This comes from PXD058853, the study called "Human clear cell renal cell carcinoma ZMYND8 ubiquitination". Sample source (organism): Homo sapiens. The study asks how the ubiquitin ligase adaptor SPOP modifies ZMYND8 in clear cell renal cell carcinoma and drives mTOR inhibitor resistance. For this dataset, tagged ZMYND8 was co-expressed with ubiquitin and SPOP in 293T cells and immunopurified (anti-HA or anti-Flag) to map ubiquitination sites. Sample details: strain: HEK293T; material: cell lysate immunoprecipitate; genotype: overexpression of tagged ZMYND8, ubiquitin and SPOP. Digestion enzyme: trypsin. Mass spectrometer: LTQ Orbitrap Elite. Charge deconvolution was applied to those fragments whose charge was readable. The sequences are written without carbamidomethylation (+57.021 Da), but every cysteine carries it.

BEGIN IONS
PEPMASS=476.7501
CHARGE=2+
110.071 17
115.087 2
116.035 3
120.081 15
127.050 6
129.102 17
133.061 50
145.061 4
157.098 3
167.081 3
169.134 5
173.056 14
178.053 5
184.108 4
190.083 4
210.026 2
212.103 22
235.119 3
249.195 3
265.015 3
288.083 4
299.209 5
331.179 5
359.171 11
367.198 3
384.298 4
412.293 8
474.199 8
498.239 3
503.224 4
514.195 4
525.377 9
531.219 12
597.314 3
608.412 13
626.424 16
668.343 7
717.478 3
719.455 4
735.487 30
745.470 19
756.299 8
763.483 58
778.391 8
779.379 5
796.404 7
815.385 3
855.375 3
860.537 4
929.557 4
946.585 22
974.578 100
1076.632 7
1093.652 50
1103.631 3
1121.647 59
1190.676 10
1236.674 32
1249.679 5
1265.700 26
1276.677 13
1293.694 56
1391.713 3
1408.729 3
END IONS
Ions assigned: 129.102 is a2; 157.098 is b2; 367.198 is y3; 498.239 is y4; 668.343 is y6; 779.379 is y7-NH3; 796.404 is y7
Possible sequences:
#1 GVQAVMGYK [0.85]
Modified residues: none
Elemental formula: C42H69N11O12S
Intensity explained: 5%
Bond coverage: 4 of 8
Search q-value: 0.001
Protein's organism: Homo sapiens
Neutral mass: 951.486 Da